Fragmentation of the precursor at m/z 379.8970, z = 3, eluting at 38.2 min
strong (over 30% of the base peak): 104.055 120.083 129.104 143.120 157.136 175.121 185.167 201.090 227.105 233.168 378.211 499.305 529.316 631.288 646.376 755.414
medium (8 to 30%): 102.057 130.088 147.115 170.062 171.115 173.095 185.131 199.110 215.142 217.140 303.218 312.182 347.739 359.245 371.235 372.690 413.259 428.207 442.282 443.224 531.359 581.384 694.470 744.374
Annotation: 175.121: y1, 303.218: y2, 529.316: y4, 755.414: y6, 378.211: y6(2+), 185.167: a2, 102.057: E immonium
Ranking:
1. LVGLPEPEKR | fairly high, 90%
PTMs: none | Chemical formula: C51H88N14O15 | Calculated monoisotopic mass: 1136.6554 Da | Mass error: +12.1 ppm | Matched intensity: 23% | Residues whose order the peaks leave open: L1-L4, P5-E6, P7-E8

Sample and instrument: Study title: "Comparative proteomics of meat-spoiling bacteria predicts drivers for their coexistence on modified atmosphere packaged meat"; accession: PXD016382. Sample conditions: material: bacterial cells; medium: meat simulation medium; time: exponential growth phase. Protease used: trypsin. Fragment spectra were generated by HCD and measured on Q Exactive HF-X.